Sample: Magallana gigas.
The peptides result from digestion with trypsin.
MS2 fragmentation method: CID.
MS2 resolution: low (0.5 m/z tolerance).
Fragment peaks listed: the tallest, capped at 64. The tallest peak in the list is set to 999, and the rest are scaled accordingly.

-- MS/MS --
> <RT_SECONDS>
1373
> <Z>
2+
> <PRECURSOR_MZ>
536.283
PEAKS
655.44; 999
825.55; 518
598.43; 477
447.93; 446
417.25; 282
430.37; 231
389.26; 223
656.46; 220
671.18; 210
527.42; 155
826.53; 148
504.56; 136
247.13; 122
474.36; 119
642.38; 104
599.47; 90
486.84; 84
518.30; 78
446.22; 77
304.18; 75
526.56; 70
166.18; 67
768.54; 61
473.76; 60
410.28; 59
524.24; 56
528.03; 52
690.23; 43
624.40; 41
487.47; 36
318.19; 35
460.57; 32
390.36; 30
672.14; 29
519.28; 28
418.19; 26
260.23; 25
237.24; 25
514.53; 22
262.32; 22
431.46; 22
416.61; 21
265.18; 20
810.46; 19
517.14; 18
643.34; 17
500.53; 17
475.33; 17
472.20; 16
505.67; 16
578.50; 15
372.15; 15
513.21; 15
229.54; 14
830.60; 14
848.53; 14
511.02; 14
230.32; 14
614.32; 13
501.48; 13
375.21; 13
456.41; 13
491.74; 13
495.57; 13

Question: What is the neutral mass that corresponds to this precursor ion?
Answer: 1070.551 Da, the result of (m/z minus 1.00728) times 2.

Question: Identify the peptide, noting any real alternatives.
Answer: VM[+15.9949]GIGPAPASR (prob. 0.99)

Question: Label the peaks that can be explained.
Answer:
b2 247.13
y2 262.32
b3 304.18
a4 389.26
b4 417.25
b4 M+1 418.19
y4 430.37
y4 M+1 431.46
b5 474.36
b5 M+1 475.33
y10++ 486.84
precursor-H2O++ 527.42
y6 598.43
y6 M+1 599.47
b7-H2O 624.40
b7 642.38
b7 M+1 643.34
y7 655.44
y7 M+1 656.46
y8 768.54
y9 825.55
y9 M+1 826.53

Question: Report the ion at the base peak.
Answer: The peak at m/z 655.44 belongs to y7, i.e. the last 7 residues (GPAPASR), charge 1+.

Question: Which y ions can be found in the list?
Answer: y2, y4, y6, y7, y8, y9 and y10.

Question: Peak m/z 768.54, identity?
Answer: That peak, m/z 768.54, is y8: the last 8 residues (IGPAPASR), charge 1+.